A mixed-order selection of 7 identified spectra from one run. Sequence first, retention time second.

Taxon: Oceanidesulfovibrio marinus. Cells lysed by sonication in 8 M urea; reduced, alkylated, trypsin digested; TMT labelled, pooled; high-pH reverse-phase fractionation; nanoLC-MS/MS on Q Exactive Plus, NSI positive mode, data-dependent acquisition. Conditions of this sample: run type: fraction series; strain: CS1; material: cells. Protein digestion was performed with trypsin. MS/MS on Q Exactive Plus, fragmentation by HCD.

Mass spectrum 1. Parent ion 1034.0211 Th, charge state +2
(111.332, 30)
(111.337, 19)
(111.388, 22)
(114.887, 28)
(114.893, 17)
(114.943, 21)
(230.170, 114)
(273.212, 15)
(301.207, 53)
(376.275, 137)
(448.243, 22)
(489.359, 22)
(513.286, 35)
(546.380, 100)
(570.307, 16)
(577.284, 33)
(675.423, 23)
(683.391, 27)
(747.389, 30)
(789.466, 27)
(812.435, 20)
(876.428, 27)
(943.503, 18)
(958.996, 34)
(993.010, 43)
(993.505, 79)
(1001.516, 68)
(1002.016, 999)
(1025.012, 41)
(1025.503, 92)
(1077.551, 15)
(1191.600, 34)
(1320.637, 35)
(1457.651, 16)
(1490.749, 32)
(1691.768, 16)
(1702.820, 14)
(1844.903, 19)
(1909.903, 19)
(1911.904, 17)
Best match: (tmt)-AM(ox)EGIENC(cam)QNEGLK(tmt)
Match probability: 99%
Peak annotations: 376.275 (y1), 489.359 (y2), 546.380 (y3), 675.423 (y4), 789.466 (y5), 1077.551 (y7), 1191.600 (y8), 1320.637 (y9), 1490.749 (y11), 301.207 (b1), 448.243 (b2), 577.284 (b3), 747.389 (b5), 876.428 (b6), 1691.768 (b13), 1702.820 (y13-CH4SO), 513.286 (b3-CH4SO), 570.307 (b4-CH4SO), 683.391 (b5-CH4SO), 812.435 (b6-CH4SO), 1457.651 (b11-CH4SO), 273.212 (a1), 1002.016 (p-CH4SO++), 1025.012 (p-H2O++), 1025.503 (p-NH3++), 230.170 (intact tag)
Retention time: 22.7 min

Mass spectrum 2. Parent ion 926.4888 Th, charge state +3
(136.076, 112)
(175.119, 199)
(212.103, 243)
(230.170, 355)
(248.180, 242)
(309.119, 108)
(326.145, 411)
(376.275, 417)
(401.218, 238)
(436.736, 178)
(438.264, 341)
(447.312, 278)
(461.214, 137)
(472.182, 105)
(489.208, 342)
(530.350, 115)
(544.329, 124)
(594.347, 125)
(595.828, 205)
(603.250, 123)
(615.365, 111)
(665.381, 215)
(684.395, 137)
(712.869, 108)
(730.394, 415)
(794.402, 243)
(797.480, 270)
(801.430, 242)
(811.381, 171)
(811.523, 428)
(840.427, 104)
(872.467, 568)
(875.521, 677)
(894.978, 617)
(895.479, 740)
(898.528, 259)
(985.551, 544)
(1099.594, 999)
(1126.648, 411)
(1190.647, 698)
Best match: (tmt)-GSGIADAALNPNNYPSMPLAM(ox)AK(tmt)
Match probability: 99%
Peak annotations: 376.275 (y1), 447.312 (y2), 594.347 (y3), 665.381 (y4), 875.521 (y6), 438.264 (y6++), 1190.647 (y9), 595.828 (y9++), 544.329 (b4), 615.365 (b5), 730.394 (b6), 801.430 (b7), 872.467 (b8), 985.551 (b9), 1099.594 (b10), 530.350 (y3-CH4SO), 811.523 (y6-CH4SO), 1126.648 (y9-CH4SO), 212.103 (internal NP), 326.145 (internal NPN), 489.208 (internal PNNY), 136.076 (imm(Y)), 230.170 (intact tag)
Retention time: 47.2 min

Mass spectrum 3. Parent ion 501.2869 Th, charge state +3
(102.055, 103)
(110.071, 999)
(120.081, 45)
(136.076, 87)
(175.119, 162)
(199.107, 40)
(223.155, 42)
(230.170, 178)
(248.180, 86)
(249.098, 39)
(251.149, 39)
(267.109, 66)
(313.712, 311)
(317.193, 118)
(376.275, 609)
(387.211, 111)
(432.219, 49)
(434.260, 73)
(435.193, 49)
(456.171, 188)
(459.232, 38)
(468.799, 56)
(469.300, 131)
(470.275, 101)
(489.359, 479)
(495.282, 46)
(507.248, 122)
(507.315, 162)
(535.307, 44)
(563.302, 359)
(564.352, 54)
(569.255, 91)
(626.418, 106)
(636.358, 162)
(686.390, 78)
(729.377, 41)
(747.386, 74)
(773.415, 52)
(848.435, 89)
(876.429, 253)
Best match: (tmt)-GFEPSEHLK(tmt)
Match probability: 99%
Peak annotations: 376.275 (y1), 489.359 (y2), 626.418 (y3), 313.712 (y3++), 470.275 (y6++), 434.260 (b2), 563.302 (b3), 747.386 (b5), 876.429 (b6), 507.248 (b7++), 729.377 (b5-H2O), 535.307 (a3), 848.435 (a6), 495.282 (p-H2O+++), 223.155 (internal HL-CO), 249.098 (internal EH-H2O), 251.149 (internal HL), 267.109 (internal EH), 102.055 (imm(E)), 110.071 (imm(H)), 120.081 (imm(F)), 230.170 (intact tag)
Retention time: 24.3 min

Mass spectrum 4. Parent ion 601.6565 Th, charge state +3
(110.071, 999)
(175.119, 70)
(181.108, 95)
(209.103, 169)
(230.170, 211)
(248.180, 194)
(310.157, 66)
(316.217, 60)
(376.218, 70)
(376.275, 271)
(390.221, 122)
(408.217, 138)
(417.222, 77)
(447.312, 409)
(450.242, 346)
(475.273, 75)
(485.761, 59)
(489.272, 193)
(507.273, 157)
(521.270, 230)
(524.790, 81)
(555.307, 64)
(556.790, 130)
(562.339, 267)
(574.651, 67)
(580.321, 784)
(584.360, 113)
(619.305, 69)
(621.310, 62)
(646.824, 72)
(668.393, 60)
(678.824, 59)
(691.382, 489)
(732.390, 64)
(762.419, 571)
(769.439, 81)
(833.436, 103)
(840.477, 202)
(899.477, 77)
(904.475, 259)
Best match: (tmt)-NM(ox)QLTAHAEDAK(tmt)
Match probability: 99%
Peak annotations: 376.275 (y1), 447.312 (y2), 562.339 (y3), 691.382 (y4), 762.419 (y5), 899.477 (y6), 450.242 (y6++), 485.761 (y7++), 619.305 (b3), 732.390 (b4), 833.436 (b5), 904.475 (b6), 521.270 (b7++), 556.790 (b8++), 621.310 (b9++), 678.824 (b10++), 555.307 (b3-CH4SO), 668.393 (b4-CH4SO), 769.439 (b5-CH4SO), 840.477 (b6-CH4SO), 316.217 (a1), 580.321 (p-CH4SO+++), 181.108 (internal AH-CO), 209.103 (internal AH), 110.071 (imm(H)), 230.170 (intact tag)
Retention time: 14.8 min

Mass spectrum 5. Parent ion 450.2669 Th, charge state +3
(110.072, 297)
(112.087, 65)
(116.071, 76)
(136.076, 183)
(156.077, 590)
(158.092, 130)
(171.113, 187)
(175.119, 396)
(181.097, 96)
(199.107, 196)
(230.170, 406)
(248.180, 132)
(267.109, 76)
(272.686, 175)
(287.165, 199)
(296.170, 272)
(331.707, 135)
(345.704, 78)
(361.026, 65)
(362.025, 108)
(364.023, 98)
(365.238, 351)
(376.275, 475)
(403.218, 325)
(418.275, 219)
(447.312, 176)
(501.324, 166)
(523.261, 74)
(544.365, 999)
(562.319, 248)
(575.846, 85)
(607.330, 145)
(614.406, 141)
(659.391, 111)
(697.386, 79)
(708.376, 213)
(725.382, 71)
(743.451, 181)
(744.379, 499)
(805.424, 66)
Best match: (tmt)-PTYVDPAK(tmt)
Match probability: 99%
Peak annotations: 376.275 (y1), 447.312 (y2), 544.365 (y3), 272.686 (y3++), 659.391 (y4), 805.424 (b5), 136.076 (imm(Y)), 230.170 (intact tag)
Retention time: 19.0 min

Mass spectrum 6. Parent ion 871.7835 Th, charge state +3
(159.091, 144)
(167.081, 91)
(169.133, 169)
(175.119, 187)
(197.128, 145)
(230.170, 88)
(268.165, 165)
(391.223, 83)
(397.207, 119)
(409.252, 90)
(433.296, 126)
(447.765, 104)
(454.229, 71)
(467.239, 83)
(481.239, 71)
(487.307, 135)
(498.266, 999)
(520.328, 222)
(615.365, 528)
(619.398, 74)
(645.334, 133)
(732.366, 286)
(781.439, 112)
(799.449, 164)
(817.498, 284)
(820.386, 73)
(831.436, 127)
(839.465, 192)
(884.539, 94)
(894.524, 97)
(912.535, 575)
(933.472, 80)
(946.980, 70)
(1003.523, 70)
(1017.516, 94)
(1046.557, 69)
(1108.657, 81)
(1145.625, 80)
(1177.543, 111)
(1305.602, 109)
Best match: (tmt)-ASVQPSLPVAEGAC(cam)WVSFPPER
Match probability: 99%
Peak annotations: 175.119 (y1), 498.266 (y4), 645.334 (y5), 732.366 (y6), 831.436 (y7), 1017.516 (y8), 1177.543 (y9), 1305.602 (y11), 487.307 (b3), 615.365 (b4), 799.449 (b6), 912.535 (b7), 1108.657 (b9), 481.239 (y4-NH3), 781.439 (b6-H2O), 894.524 (b7-H2O), 884.539 (a7), 169.133 (internal PV-CO), 197.128 (internal PV), 268.165 (internal PVA), 397.207 (internal PVAE), 454.229 (internal PVAEG), 159.091 (imm(W)), 230.170 (intact tag)
Further peaks fit a co-eluting peptide: (tmt)-ADC(cam)IMILVPDQHQAAIYNEAIAPTVSGK(tmt), 4+, precursor 871.72. Ions: 433.296 (y2), 520.328 (y3), 619.398 (y4), 817.498 (y6), 820.386 (b5), 933.472 (b6), 1046.557 (b7), 1145.625 (b8)
Retention time: 51.6 min

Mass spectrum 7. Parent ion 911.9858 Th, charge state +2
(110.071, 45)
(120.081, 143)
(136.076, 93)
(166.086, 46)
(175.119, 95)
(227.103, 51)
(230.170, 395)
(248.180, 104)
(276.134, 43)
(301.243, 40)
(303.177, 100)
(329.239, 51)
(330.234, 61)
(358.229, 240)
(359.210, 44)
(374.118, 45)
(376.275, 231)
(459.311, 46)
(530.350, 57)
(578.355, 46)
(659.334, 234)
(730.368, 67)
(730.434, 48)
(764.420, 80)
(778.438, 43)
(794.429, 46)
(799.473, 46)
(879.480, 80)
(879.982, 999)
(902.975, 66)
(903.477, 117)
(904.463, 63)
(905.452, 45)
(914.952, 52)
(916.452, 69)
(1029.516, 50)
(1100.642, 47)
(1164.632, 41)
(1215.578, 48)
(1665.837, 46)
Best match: (tmt)-QWDAWIAEAM(ox)K(tmt)
Match probability: 99%
Peak annotations: 376.275 (y1), 794.429 (y5), 1164.632 (y8), 358.229 (b1), 659.334 (b3), 730.368 (b4), 916.452 (b5), 459.311 (y2-CH4SO), 530.350 (y3-CH4SO), 730.434 (y5-CH4SO), 330.234 (a1), 879.982 (p-CH4SO++), 902.975 (p-H2O++), 903.477 (p-NH3++), 230.170 (intact tag)
Retention time: 51.7 min